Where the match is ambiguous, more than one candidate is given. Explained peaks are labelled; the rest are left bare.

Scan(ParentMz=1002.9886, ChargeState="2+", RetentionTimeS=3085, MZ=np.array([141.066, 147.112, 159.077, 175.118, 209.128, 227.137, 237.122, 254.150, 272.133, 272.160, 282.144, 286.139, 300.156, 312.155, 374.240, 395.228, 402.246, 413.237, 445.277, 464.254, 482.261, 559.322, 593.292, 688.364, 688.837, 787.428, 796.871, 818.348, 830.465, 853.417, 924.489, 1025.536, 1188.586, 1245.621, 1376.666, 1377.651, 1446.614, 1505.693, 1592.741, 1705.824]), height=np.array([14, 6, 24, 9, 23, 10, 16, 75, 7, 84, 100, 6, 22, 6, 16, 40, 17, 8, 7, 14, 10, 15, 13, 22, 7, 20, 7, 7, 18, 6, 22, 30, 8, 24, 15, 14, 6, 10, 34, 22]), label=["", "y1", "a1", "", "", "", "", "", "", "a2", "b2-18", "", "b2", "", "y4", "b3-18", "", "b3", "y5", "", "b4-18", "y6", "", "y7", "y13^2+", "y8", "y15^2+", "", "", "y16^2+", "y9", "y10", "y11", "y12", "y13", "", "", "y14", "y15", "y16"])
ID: E(cam)ILSEMGYTHVENAGGLK
Match probability: 30%
Not ruled out: (cam)-EILSEMGYTHVENAGGLK - 25%; another sequence or form - 45%
Precursor neutral mass: 2003.963 Da

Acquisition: The sample comes from Escherichia coli. Digestion enzyme: trypsin. Acquired on Q Exactive with HCD.